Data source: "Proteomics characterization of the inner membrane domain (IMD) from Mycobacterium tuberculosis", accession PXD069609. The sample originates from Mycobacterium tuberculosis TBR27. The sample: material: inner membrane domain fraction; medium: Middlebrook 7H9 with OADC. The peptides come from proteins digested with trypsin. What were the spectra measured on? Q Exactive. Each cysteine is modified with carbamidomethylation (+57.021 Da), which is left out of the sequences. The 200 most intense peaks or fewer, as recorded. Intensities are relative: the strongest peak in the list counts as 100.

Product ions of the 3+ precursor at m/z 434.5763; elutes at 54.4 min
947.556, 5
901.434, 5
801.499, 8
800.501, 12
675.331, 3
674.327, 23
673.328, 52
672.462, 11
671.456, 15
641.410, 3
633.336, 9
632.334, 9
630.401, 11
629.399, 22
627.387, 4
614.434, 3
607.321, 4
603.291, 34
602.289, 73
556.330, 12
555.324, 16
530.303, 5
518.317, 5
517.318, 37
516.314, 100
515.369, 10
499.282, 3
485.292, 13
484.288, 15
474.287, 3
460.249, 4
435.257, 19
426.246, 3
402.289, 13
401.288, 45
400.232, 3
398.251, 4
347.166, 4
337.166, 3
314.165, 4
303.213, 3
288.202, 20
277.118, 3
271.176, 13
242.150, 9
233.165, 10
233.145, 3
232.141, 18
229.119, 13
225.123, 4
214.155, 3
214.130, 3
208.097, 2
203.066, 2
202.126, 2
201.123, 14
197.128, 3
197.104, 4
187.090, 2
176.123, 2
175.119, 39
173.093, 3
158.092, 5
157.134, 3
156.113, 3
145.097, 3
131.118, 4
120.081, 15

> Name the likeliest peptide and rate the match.
#1 GRSVSDALDILR (confidence 99%)

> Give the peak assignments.
y1-NH3 = 158.09 | y1 = 175.12 | y1 isotope = 176.12 | b2-NH3 = 197.10 | int. LD-CO = 201.12 | int. LD-CO isotope = 202.13 | int. SD = 203.07 | b2 = 214.13 | int. LD = 229.12 | y2-NH3 = 271.18 | y2 = 288.20 | b7²⁺ = 337.17 | b4 = 400.23 | y3 = 401.29 | y3 isotope = 402.29 | y4 = 516.31 | y4 isotope = 517.32 | y4 2nd isotope = 518.32 | b6 = 602.29 | b6 isotope = 603.29 | y5 = 629.40 | y5 isotope = 630.40 | b7 = 673.33 | b7 isotope = 674.33 | b7 2nd isotope = 675.33 | b9 = 901.43
Another precursor seems to contribute: RVLDALTALDGR/3 at m/z 433.92, with y2 = 232.14 | y3 = 347.17 | y4 = 460.25 | b4 = 484.29 | b5 = 555.32 | y6 = 632.33